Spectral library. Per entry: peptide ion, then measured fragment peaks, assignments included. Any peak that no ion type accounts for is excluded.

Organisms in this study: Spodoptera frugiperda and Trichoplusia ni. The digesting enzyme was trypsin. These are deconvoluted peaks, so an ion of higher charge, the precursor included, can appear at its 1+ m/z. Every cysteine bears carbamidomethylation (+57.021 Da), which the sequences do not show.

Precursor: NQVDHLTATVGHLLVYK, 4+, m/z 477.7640
| 147.1129 | 100 | [y1]
| 110.0716 | 92 | [immonium H]
| 129.1024 | 80 | [y1-H2O]
| 130.0865 | 62 | [y1-NH3]
| 136.0759 | 55 | [immonium Y]
| 310.1759 | 45 | [y2]
| 829.4965 | 31 | [y7]
| 772.4717 | 20 | [y6]
| 635.4130 | 19 | [y5]
| 226.0823 | 15 | [b2-NH3]
| 522.9600 | 12 | [y14^3]
| 1100.6482 | 12 | [y10]
| 243.1098 | 12 | [b2]
| 225.0987 | 11 | [b2-H2O]
| 1451.8350 | 10 | [y13]
| 522.3254 | 10 | [y4]
| 352.1617 | 9 | [internal VDH]
| 464.7828 | 9 | [y8^2]
Confidence in the match: firm, 99%

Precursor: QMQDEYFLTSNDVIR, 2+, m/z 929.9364
| 136.0758 | 100 | [immonium Y]
| 917.5033 | 81 | [y8]
| 1064.5706 | 81 | [y9]
| 120.0810 | 74 | [immonium F]
| 804.4255 | 70 | [y7]
| 175.1190 | 64 | [y1]
| 1227.6365 | 63 | [y10]
| 1471.7054 | 31 | [y12]
| 703.3745 | 29 | [y6]
| 1356.6851 | 27 | [y11]
| 371.1389 | 25 | [b3-NH3]
| 486.1629 | 24 | [b4-NH3]
| 387.2711 | 23 | [y3]
| 373.1351 | 19 | [internal QDE]
Confidence in the match: firm, 99%